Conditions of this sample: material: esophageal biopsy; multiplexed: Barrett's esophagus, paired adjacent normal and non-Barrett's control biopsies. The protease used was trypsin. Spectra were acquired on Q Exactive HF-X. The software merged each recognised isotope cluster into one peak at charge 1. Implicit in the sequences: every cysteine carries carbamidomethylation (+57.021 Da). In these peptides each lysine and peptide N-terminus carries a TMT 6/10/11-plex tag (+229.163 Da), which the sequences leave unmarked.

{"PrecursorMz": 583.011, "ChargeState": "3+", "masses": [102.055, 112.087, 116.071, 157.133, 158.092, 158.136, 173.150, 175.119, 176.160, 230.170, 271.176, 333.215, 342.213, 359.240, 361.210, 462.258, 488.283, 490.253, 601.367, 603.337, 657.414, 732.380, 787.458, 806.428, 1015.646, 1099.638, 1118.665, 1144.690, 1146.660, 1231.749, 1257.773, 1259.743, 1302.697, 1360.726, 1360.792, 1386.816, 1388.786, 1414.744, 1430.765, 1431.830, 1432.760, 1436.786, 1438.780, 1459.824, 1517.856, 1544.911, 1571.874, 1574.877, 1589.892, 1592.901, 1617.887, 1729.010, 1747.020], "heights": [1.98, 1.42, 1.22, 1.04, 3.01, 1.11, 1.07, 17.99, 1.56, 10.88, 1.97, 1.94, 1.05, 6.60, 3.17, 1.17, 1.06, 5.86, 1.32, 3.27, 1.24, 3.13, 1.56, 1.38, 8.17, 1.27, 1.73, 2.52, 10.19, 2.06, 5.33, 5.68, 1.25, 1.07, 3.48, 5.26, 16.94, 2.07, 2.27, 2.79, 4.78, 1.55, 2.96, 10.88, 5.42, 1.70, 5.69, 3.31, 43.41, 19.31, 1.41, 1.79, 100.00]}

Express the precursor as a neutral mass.
1746.011 Da = 3 × (m/z − 1.00728).

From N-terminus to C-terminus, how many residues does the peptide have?
11 residues long.

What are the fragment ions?
1747.02: parent | 175.12: y_1 | 1388.79: b_8 | 230.17: intact tag | 1459.82: b_9 | 1146.66: b_6 | 1015.65: y_7 | 359.24: y_3 | 490.25: b_2 | 1259.74: b_7 | 1257.77: y_9 | 1386.82: y_10 | 1360.79: a_8 | 603.34: b_3 | 361.21: b_1 | 732.38: b_4 | 158.09: y_1-NH3 | 1431.83: a_9 | 1144.69: y_8 | 1231.75: a_7 | 102.06: imm. E | 271.18: y_2-NH3 | 333.22: a_1 | 1118.67: a_6 | 112.09: imm. R-NH3 | 601.37: y_5 | 657.41: int. LEGK | 462.26: a_2 | 488.28: y_4 | 342.21: y_3-NH3

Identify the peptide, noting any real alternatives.
MELEGKLEALR
Probability correct: 99%

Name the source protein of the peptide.
Keratin, type II cytoskeletal 78 (KRT78, Q8N1N4), residues 230 to 240.

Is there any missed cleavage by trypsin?
No cut occurred after K6, so the count is 1.

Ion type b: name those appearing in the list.
b1, b2, b3, b4, b6, b7, b8 and b9.